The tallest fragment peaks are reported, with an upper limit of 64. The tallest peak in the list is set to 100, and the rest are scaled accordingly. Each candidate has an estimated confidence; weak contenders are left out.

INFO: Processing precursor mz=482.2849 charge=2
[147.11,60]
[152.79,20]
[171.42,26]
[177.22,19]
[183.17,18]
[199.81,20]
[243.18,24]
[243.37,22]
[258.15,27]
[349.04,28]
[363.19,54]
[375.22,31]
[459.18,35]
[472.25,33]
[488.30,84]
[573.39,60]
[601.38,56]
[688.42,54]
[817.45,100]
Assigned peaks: y_1 = 147.11 | y_3 = 363.19 | b_3 = 375.22 | b_4 = 488.30 | b_5 = 601.38 | b_6 = 688.42 | b_7 = 817.45 | y_2-H2O = 258.15 | a_5 = 573.39
Sequence: RAFILSEK
Posterior probability: 0.98
PTMs: none | Mass error: +0.3 ppm | Backbone bonds with an ion: 5 of 7 | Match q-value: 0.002 | Stretches of unproven order: R1-F3

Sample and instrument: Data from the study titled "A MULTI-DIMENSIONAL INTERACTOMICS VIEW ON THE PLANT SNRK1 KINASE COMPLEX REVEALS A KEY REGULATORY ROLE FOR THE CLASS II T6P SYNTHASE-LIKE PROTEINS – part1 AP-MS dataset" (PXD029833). The sample was taken from Arabidopsis thaliana. Proteolytic enzyme: trypsin.